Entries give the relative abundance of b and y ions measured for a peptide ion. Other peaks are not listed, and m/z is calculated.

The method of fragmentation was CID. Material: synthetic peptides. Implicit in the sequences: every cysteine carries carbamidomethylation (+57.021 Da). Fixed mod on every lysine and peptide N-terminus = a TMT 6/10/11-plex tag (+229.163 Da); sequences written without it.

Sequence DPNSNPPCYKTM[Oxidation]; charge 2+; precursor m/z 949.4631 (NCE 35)
345.197;400 <b1>
643.325;100 <b4>
757.368;999 <b5>
777.368;200 <y11(2+)>
816.416;400 <b10(2+)>
854.421;100 <b6>
866.940;500 <b11(2+)>
1044.506;100 <y6>
1141.558;799 <y7>
1553.729;300 <y11>

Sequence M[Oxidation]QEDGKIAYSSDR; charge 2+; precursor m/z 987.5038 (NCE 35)
377.206;20 <b1>
464.210;40 <y4>
613.341;180 <y9(2+)>
627.273;40 <y5>
634.307;30 <b3>
670.854;30 <y10(2+)>
698.310;60 <y6>
749.334;569 <b4>
799.405;30 <y12(2+)>
811.394;40 <y7>
900.448;200 <b12(2+)>
1163.613;20 <b6>
1168.652;10 <y8>
1225.674;999 <y9>
1276.697;40 <b7>
1340.701;70 <y10>
1347.734;20 <b8>
1469.743;10 <y11>
1510.798;30 <b9>
1597.802;20 <y12>
1799.889;230 <b12>

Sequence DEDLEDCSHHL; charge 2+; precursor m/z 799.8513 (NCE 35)
269.161;150 <y2>
327.145;10 <y5(2+)>
345.197;80 <b1>
384.658;20 <y6(2+)>
406.220;50 <y3>
449.180;20 <y7(2+)>
474.240;50 <b2>
493.252;30 <y4>
563.235;10 <y9(2+)>
589.267;470 <b3>
653.282;320 <y5>
665.775;440 <b9(2+)>
702.351;130 <b4>
734.304;999 <b10(2+)>
768.309;220 <y6>
831.393;140 <b5>
897.352;50 <y7>
946.420;629 <b6>
1010.436;230 <y8>
1106.451;100 <b7>
1125.463;40 <y9>
1193.483;210 <b8>
1254.505;50 <y10>
1330.542;450 <b9>

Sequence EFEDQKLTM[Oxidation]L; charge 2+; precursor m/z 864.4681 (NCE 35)
359.213;71 <b1>
618.337;285 <b6(2+)>
635.324;143 <b3>
674.879;500 <b7(2+)>
725.403;571 <b8(2+)>
750.351;999 <b4>
798.921;428 <b9(2+)>
978.586;428 <y6>
1093.612;71 <y7>

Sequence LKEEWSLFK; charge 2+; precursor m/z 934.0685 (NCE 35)
343.254;100 <b1>
376.276;529 <y1>
523.344;609 <y2>
616.358;140 <b6(2+)>
636.428;210 <y3>
672.900;180 <b7(2+)>
700.512;350 <b2>
723.460;509 <y4>
746.434;100 <b8(2+)>
762.945;370 <y8(2+)>
829.555;669 <b3>
909.540;999 <y5>
958.597;729 <b4>
1038.582;360 <y6>
1144.677;500 <b5>
1167.625;430 <y7>
1231.709;450 <b6>
1344.793;529 <b7>
1491.861;589 <b8>
1524.883;310 <y8>

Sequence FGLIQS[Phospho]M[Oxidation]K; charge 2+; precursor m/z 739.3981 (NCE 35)
376.276;10 <y1>
523.311;20 <y2>
547.344;20 <b3>
660.428;30 <b4>
690.310;999 <y3>
788.487;10 <b5>

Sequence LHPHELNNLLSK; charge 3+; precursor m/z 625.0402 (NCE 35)
343.254;250 <b1>
357.716;80 <b4(2+)>
376.276;260 <y1>
402.263;20 <y5(2+)>
422.237;300 <b5(2+)>
459.285;10 <y6(2+)>
463.308;759 <y2>
478.779;220 <b6(2+)>
480.313;460 <b2>
515.827;100 <y7(2+)>
535.801;300 <b7(2+)>
576.392;719 <y3>
577.366;549 <b3>
580.348;10 <y8(2+)>
592.822;799 <b8(2+)>
648.877;20 <y9(2+)>
649.364;999 <b9(2+)>
689.476;190 <y4>
697.404;539 <y10(2+)>
705.906;410 <b10(2+)>
714.425;100 <b4>
749.422;220 <b11(2+)>
765.933;170 <y11(2+)>
803.519;170 <y5>
843.467;30 <b5>
917.562;120 <y6>
956.552;30 <b6>
1030.646;50 <y7>
1070.594;20 <b7>
1159.688;30 <y8>

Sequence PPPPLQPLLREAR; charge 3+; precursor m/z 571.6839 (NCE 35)
175.119;30 <y1>
188.103;10 <y3(2+)>
246.156;270 <y2>
327.223;30 <b1>
375.199;20 <y3>
424.276;20 <b2>
427.764;40 <y7(2+)>
491.793;10 <y8(2+)>
531.300;10 <y4>
548.335;10 <y9(2+)>
596.862;20 <y10(2+)>
644.384;10 <y5>
645.388;120 <y11(2+)>
669.927;60 <b10(2+)>
693.914;170 <y12(2+)>
731.465;90 <b5>
734.448;999 <b11(2+)>
757.468;10 <y6>
769.966;110 <b12(2+)>
854.521;50 <y7>
859.524;60 <b6>

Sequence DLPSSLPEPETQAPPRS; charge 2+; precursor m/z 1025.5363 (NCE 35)
345.197;330 <b1>
359.204;10 <y3>
456.257;120 <y4>
458.281;330 <b2>
527.294;50 <y5>
555.334;30 <b3>
642.366;80 <b4>
655.352;30 <y6>
661.341;20 <y12(2+)>
729.398;260 <b5>
756.400;230 <y7>
796.899;40 <y15(2+)>
842.482;509 <b6>
853.441;20 <y16(2+)>
885.442;50 <y8>
939.535;40 <b7>
973.015;210 <b16(2+)>
982.495;759 <y9>
1068.578;380 <b8>
1111.538;50 <y10>
1165.630;10 <b9>
1208.591;999 <y11>
1294.673;130 <b10>
1321.675;140 <y12>
1395.720;20 <b11>
1408.707;70 <y13>
1495.739;50 <y14>
1523.779;60 <b12>
1592.792;579 <y15>
1594.816;300 <b13>
1705.875;130 <y16>

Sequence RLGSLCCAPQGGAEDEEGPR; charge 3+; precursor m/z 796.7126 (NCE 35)
329.193;242 <y3>
378.750;30 <b5(2+)>
386.271;30 <b1>
416.178;30 <y7(2+)>
458.236;242 <y4>
508.718;61 <y10(2+)>
538.781;363 <b7(2+)>
556.377;61 <b3>
574.299;666 <b8(2+)>
587.278;484 <y5>
621.273;454 <y12(2+)>
622.826;212 <b9(2+)>
656.792;91 <y13(2+)>
686.855;424 <b10(2+)>
702.305;212 <y6>
715.366;182 <b11(2+)>
736.807;91 <y14(2+)>
743.876;454 <b12(2+)>
756.493;242 <b5>
779.395;363 <b13(2+)>
831.348;121 <y7>
843.916;303 <b14(2+)>
901.430;999 <b15(2+)>
902.385;212 <y8>
916.524;30 <b6>
945.391;30 <y18(2+)>
959.406;212 <y9>
965.951;394 <b16(2+)>
1016.428;636 <y10>
1030.472;545 <b17(2+)>
1058.983;121 <b18(2+)>
1076.554;61 <b7>
1107.510;121 <b19(2+)>
1144.487;61 <y11>
1147.591;424 <b8>
1241.539;636 <y12>
1312.576;61 <y13>

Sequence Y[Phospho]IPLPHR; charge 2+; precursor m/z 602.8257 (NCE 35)
175.119;40 <y1>
261.661;10 <y4(2+)>
312.178;10 <y2>
409.231;809 <y3>
473.200;70 <b1>
515.770;20 <b6(2+)>
586.284;130 <b2>
619.367;90 <y5>
683.337;30 <b3>
732.452;40 <y6>
796.421;999 <b4>
1030.532;120 <b6>